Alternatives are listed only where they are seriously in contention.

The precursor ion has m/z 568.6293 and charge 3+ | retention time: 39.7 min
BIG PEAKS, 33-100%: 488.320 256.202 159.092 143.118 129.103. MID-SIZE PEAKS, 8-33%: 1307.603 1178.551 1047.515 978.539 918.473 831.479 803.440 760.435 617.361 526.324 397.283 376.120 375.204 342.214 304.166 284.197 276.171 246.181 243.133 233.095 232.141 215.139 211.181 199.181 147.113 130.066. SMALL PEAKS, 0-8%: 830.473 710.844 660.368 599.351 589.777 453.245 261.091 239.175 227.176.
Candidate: (+57.02)-LLIEMEDWEGGKVK
Reliability: 0.70
Interpreted peaks:
ion	m/z
y1-H2O	129.103
a1	143.118
y1	147.113
imm(W)	159.092
int(LI-CO)	199.181
int(IE-CO)	215.139
int(LI)	227.176
int(EM-CO)	233.095
int(IE)	243.133
y2	246.181
a2	256.202
int(EM)	261.091
b2	284.197
int(GGKV)	342.214
int(MED)	376.120
b3	397.283
y5	488.320
b4	526.324
y10^2	589.777
y6-H2O	599.351
y6	617.361
y12^2	710.844
y7	803.440
y8	918.473
y9	1047.515
y10	1178.551
y11	1307.603

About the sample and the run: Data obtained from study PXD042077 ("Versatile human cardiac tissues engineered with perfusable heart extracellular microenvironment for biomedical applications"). Material from Sus scrofa domesticus was analysed. Sample details: material: decellularized heart extracellular matrix hydrogel. The protease used was trypsin. Instrument and fragmentation method: Q Exactive HF, HCD.